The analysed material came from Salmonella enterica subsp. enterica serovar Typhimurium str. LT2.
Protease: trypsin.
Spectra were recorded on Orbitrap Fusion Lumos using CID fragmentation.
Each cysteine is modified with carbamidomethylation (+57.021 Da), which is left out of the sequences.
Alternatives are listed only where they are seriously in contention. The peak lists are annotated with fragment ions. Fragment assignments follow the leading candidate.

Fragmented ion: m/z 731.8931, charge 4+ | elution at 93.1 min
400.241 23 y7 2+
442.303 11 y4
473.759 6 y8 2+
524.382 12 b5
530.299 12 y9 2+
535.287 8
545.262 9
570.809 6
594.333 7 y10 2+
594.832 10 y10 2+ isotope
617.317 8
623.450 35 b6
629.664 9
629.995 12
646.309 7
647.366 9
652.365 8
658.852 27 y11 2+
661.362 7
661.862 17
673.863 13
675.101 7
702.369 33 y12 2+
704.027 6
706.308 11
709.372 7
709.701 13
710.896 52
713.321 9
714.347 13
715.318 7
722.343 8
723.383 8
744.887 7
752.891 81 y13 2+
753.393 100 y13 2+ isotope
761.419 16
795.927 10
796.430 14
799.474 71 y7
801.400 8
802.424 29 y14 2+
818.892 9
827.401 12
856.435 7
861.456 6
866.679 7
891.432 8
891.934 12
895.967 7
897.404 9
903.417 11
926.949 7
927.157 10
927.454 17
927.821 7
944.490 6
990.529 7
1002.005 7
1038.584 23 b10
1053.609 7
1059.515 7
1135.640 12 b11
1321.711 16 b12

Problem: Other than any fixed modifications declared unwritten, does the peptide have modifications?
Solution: Yes, the peptide is modified: oxidation on M19 and oxidation on M21.

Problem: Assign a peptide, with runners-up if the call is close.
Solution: LLIALVNADDPWVTSEQLM[Oxidation]PM[Oxidation]LPVVK
ID confidence: confident
Not ruled out: n/a

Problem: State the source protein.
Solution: Propanal dehydrogenase (CoA-propanoylating) (pduP, Q9XDN1, Salmonella typhimurium), residues 344 to 369 (other genes whose proteins hold it: 8).

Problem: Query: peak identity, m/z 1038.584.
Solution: What appears at m/z 1038.584 is b10, namely the first 10 residues (LLIALVNADD), charge 1+.

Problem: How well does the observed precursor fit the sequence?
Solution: Compared with the calculated m/z (731.8932), the error amounts to -0.2 ppm.